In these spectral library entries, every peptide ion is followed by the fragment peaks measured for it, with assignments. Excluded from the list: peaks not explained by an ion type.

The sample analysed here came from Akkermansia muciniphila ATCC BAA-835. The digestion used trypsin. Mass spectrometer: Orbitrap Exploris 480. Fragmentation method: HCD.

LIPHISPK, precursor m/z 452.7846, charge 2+
110.0711 11 immonium H
129.1020 57 y1-H2O
147.1125 10 y1
199.1803 82 a2
227.1749 13 b2
244.1651 9 y2
291.1735 16 y5(2+)
331.1971 13 y3
339.7000 88 y6(2+)
435.2351 19 int. PHIS
444.2830 16 y4
581.3400 19 y5
678.3929 100 y6
Match confidence: secure, 99%

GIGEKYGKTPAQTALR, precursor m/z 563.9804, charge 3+
141.1019 9 int. PA-CO
143.1176 84 a2
169.0974 9 int. PA
171.1126 20 b2
175.1191 22 y1
187.0716 8 int. GE
228.1348 8 b3
359.2407 8 y3
378.7219 65 y7(2+)
420.2392 10 y8-H2O(2+)
429.2480 10 y8(2+)
460.2888 24 y4
467.7515 14 b9(2+)
507.2787 21 b10-H2O(2+)
557.9739 16 precursor-H2O(3+)
588.3459 44 y5
603.3316 18 y11(2+)
648.3344 10 b6
659.3821 39 y6
667.3807 19 y12(2+)
751.4042 10 y14-H2O(2+)
756.4363 100 y7
760.4144 54 y14(2+)
833.4542 15 b8
857.4851 21 y8
934.4984 17 b9
1042.5977 12 y10
1205.6648 7 y11
Match confidence: secure, 99%

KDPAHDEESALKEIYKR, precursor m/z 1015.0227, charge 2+
110.0713 2 immonium H
175.1191 8 y1
244.1286 2 b2
303.2149 1 y2
306.1576 1 int. PAH
412.2183 4 b4
421.1834 3 int. DPAH
466.2765 2 y3
549.2781 5 b5
579.3611 4 y4
664.3056 5 b6
674.3633 1 y11-H2O(2+)
679.2688 1 int. PAHDEE
708.4039 3 y5
793.3478 2 b7
809.4142 7 y13(2+)
836.4990 3 y6
844.9319 1 y14(2+)
884.4563 3 y15-H2O(2+)
893.4625 81 y15(2+)
893.9614 100 y15(2+)+i
922.3866 2 b8
941.9736 1 y16-H2O(2+)
942.4703 2 y16-H2O(2+)+i
949.5911 2 y7
950.9729 8 y16(2+)
951.4713 10 y16(2+)+i
1006.0151 6 precursor-H2O(2+)
1006.5151 15 precursor-NH3(2+)
1020.6276 2 y8
1080.4612 1 b10
1107.6543 4 y9
1236.6930 3 y10
1321.6472 1 b12
1365.7352 6 y11
1480.7622 6 y12
1617.8225 3 y13
Match confidence: secure, 99%

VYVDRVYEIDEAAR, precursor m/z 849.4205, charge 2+
112.0870 7 immonium R-NH3
136.0755 17 immonium Y
158.0925 11 y1-NH3
175.1188 66 y1
229.1313 10 y2-NH3
235.1441 24 a2
263.1386 25 b2
300.1673 8 y3-NH3
317.1927 31 y3
446.2356 100 y4
561.2626 8 y5
611.3143 80 y10(2+)
616.3108 10 b5-NH3
633.3322 14 b5
674.3461 23 y6
803.3904 11 y7
840.4204 11 precursor-H2O(2+)
895.4644 7 b7
966.4517 27 y8
1024.5116 22 b8
1065.5200 20 y9
1137.5878 10 b9
1252.6189 69 b10
1319.6316 11 y11-NH3
1381.6621 18 b11
1418.6910 10 y12-NH3
1452.6970 6 b12
1523.7312 10 b13
1524.7430 11 b13+i
Match confidence: probable, 90%